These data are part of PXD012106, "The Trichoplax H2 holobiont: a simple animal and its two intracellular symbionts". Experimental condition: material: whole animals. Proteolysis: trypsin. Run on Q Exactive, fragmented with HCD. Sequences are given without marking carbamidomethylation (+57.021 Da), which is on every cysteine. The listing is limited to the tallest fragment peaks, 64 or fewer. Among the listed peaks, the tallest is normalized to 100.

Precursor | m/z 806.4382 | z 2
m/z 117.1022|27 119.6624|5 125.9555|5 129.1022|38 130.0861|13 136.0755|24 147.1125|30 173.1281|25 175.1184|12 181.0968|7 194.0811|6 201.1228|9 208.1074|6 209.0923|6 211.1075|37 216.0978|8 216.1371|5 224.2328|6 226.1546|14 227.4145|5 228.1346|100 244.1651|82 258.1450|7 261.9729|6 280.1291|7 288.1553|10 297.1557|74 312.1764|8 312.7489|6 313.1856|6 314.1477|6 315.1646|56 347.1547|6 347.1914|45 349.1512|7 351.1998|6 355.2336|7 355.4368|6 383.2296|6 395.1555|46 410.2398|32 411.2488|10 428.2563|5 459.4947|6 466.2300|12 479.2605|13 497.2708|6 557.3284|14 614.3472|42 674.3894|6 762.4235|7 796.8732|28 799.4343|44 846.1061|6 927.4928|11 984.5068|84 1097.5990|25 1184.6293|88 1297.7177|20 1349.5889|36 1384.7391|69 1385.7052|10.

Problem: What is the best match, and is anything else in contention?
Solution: VQSISLGQGQGPIAEK
P(correct): 99%

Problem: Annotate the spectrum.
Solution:
m/z 129.1022: y1-H2O
m/z 130.0861: y1-NH3
m/z 147.1125: y1
m/z 173.1281: int. SI-CO
m/z 201.1228: int. SI
m/z 211.1075: b2-NH3
m/z 216.0978: int. QS
m/z 228.1346: b2
m/z 258.1450: y2-H2O
m/z 288.1553: int. SIS
m/z 297.1557: b3-H2O
m/z 314.1477: int. QGQ
m/z 315.1646: b3
m/z 347.1914: y3
m/z 410.2398: b4-H2O
m/z 428.2563: b4
m/z 497.2708: b5-H2O
m/z 557.3284: y5
m/z 614.3472: y6
m/z 799.4343: y8
m/z 927.4928: y9
m/z 984.5068: y10
m/z 1097.5990: y11
m/z 1184.6293: y12
m/z 1297.7177: y13
m/z 1384.7391: y14

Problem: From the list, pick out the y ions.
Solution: y1, y3, y5, y6, y8, y9, y10, y11, y12, y13 and y14.

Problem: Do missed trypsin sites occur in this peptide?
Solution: Count: 0.

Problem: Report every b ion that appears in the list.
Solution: b2, b3 and b4.

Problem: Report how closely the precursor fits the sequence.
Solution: Compared with the calculated m/z (806.4387), the error amounts to -0.6 ppm.